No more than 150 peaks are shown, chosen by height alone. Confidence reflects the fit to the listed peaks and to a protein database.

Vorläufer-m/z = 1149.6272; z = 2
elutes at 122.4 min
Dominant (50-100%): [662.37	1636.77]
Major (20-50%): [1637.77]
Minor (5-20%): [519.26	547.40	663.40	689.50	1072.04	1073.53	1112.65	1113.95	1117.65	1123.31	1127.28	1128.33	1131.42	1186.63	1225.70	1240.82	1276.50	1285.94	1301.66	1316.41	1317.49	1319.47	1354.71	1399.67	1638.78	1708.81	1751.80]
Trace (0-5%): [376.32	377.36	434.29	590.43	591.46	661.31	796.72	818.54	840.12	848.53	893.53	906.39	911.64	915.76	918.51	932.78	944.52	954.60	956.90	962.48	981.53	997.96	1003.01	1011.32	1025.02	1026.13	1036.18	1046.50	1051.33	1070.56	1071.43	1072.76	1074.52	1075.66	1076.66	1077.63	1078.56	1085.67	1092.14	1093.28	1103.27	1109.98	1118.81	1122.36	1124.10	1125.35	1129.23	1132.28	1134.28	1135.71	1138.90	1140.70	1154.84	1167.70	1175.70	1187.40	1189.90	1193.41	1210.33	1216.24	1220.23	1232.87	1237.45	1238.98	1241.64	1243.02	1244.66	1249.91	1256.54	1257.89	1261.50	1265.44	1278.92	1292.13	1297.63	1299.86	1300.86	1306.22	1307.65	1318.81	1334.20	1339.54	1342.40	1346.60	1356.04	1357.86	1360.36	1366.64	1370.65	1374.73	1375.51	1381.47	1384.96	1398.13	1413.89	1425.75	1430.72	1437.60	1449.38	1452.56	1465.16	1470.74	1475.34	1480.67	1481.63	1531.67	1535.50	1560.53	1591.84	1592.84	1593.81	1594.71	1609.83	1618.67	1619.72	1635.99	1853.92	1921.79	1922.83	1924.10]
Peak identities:
376.32,y1 +K[TMT6plex]
590.43,y3 +TL
689.50,y4 +V
818.54,y5 +E
981.53,y6 +Y
1112.65,y7 +M
1225.70,y8 +L
1354.71,y9 +E
1425.75,y10 +A
1636.77,y12 +PN
1751.80,y13 +D
434.29,b2 +[TMT6plex]-FG
547.40,b3 +I
662.37,b4 +D
944.52,b7 +PNA
1073.53,b8 +E
1186.63,b9 +L
1317.49,b10 +M
1480.67,b11 +Y
1609.83,b12 +E
1708.81,b13 +V
1591.84,b12-H2O
519.26,a3
663.40,b4 isotope
1074.52,b8 isotope
1481.63,b11 isotope
1637.77,y12 isotope
Candidate: [TMT6plex]-FGIDPNAELMYEVTLK[TMT6plex] (confident, 99%)
PTMs: a TMT 6/10/11-plex tag on the N-terminus and a TMT 6/10/11-plex tag on K16
Elemental formula: C100[13C]8H170N20[15N]2O30S
Matched intensity: 43%
Bond coverage: 12 of 15
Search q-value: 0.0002
From protein: Peptidyl-prolyl cis-trans isomerase FKBP5 (Fkbp5, Q64378)
Taxon: Mus musculus
Order not shown by the fragments: F1-G2, P5-N6, T14-L15

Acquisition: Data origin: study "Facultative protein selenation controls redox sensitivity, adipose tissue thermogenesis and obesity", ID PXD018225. The origin of the sample is Mus musculus. Enzyme used for proteolysis: trypsin. Instrument: LTQ Orbitrap Velos, CID. Fragment masses are of low resolution, good to about 0.5 m/z.